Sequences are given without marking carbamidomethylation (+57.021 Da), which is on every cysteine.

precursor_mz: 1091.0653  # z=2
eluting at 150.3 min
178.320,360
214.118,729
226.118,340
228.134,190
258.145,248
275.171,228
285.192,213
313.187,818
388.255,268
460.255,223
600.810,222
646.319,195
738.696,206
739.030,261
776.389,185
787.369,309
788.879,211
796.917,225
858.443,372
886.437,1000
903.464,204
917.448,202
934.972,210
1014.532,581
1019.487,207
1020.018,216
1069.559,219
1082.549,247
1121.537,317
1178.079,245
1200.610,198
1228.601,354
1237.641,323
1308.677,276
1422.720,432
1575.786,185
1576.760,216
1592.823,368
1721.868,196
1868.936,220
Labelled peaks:
275.171	y2
388.255	y3
1237.641	y11
1308.677	y12
1422.720	y13
1592.823	y15
796.917	y15++
1721.868	y16
1868.936	y17
934.972	y17++
1020.018	y19++
214.118	b2
313.187	b3
460.255	b4
646.319	b6
258.145	y2-NH3
1575.786	y15-NH3
285.192	a3
1082.549	parent-NH3++
228.134	LN internal
Match: (carb)-VAVFEGLNAGDKDFSSIIQK
ID confidence: 0.55
Alternative assignments: (carb)-VAVFEGINAGDKDFSSIIQK (confidence 0.30)

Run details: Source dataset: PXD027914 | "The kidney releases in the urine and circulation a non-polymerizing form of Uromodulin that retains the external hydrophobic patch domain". Recorded for this sample: organism: Homo sapiens; method: Orbitrap Fusion Lumos, trypsin digest, EThcD. The peptides come from proteins digested with trypsin. Which fragmentation method? HCD.